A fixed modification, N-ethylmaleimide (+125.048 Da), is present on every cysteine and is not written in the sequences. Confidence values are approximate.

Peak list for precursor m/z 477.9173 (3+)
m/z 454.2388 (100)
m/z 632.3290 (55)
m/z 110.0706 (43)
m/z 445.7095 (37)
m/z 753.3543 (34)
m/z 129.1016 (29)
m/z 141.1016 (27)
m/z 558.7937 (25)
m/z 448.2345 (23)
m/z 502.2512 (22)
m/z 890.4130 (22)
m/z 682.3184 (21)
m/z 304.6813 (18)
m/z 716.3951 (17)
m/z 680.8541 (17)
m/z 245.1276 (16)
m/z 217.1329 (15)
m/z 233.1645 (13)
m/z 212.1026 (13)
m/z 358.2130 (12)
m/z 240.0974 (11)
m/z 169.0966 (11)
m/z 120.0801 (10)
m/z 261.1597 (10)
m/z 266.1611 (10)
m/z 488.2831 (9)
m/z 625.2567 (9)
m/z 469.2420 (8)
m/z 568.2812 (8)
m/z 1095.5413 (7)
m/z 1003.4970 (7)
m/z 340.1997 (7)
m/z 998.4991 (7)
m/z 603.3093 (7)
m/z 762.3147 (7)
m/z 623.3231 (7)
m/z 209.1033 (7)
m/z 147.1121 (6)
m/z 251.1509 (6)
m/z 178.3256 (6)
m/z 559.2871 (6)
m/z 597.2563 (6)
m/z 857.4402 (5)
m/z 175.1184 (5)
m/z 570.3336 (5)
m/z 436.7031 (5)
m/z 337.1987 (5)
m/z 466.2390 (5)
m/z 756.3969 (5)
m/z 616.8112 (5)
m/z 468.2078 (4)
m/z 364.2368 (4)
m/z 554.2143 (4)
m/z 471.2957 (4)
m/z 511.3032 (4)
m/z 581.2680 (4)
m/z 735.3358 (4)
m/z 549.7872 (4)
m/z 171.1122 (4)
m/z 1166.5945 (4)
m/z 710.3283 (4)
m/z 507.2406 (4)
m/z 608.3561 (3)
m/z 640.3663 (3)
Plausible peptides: unidentified
Observed mass: 1430.730 Da

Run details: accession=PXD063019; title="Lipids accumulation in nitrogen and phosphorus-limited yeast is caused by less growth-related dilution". Species listed for the study: Yarrowia lipolytica and Rhodotorula toruloides. Sample details: strain: IFO0880; material: cells; method: label-free data-dependent acquisition, Orbitrap Fusion Lumos. Digestion of the proteins employed trypsin. Fragmented by HCD.